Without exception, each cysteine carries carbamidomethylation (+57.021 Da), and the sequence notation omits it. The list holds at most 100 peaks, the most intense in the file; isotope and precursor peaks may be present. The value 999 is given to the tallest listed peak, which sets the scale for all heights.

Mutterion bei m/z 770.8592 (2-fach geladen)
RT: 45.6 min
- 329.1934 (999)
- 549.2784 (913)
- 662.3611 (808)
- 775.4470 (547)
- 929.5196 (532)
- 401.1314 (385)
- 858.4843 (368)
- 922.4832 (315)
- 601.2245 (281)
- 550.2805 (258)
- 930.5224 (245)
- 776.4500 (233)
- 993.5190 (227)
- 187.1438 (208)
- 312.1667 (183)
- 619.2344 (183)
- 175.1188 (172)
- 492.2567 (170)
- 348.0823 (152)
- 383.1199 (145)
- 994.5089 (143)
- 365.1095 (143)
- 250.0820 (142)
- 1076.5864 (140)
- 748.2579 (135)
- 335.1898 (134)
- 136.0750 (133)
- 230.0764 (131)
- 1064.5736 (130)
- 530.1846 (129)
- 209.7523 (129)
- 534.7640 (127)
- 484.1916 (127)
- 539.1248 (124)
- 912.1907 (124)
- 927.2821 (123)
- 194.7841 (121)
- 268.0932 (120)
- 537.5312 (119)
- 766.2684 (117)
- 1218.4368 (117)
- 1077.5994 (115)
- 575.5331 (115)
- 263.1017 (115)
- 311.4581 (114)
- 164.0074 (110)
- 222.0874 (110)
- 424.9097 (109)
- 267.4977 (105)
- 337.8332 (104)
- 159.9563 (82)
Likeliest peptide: [+42.0106]-ENDFAM[+15.9949]ILGYPGR
Probability correct: 0.70
Alternatives: nothing close
Peak annotations: 175.1188 -> y1+, 329.1934 -> y3+, 492.2567 -> y4+, 549.2784 -> y5+, 662.3611 -> y6+, 775.4470 -> y7+, 922.4832 -> y8+, 993.5190 -> y9+, 401.1314 -> b3+, 619.2344 -> b5+, 766.2684 -> b6+, 312.1667 -> y3-NH3+, 858.4843 -> y8-CH4SO+, 929.5196 -> y9-CH4SO+, 1076.5864 -> y10-CH4SO+, 268.0932 -> b2-H2O+, 383.1199 -> b3-H2O+, 530.1846 -> b4-H2O+, 601.2245 -> b5-H2O+, 748.2579 -> b6-H2O+, 230.0764 -> internal ND, 263.1017 -> internal DF, 136.0750 -> Y immonium, 550.2805 -> y5+ isotope, 776.4500 -> y7+ isotope, 930.5224 -> y9-CH4SO+ isotope, 1077.5994 -> y10-CH4SO+ isotope

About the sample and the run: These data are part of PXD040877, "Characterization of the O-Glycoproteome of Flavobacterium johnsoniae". Biological source: Flavobacterium johnsoniae UW101. Sample details: strain: UW101; extract: SDS-PAGE gel bands, trypsin digest. The proteins were cleaved with trypsin. These spectra were measured on Orbitrap Fusion Lumos.